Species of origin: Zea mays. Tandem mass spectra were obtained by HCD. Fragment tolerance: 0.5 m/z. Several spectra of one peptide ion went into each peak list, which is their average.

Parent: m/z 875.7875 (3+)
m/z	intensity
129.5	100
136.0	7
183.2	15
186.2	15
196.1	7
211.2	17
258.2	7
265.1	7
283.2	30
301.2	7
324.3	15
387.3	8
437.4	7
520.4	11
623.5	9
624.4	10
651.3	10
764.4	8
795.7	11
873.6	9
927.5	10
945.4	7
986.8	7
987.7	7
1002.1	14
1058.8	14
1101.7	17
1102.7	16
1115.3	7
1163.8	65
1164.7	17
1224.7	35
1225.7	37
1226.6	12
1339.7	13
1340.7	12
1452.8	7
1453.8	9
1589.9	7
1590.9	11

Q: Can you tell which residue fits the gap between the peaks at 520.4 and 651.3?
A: Gap: 130.9 | Match: methionine (M) | Residue mass: 131.0

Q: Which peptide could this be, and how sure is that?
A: DGKPIIIEGIHLDPSIYLMDEEK
P(correct): 99%

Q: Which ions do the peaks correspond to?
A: y2-H2O at 258.2, b3-H2O at 283.2, b3 at 301.2, y3-H2O at 387.3, y4 at 520.4, b6 at 624.4, y5 at 651.3, y6 at 764.4, y13 2+ at 795.7, y7 at 927.5, y16 2+ at 945.4, y10 at 1224.7, y11 at 1339.7, y11 isotope at 1340.7, y12 at 1452.8, y13 at 1589.9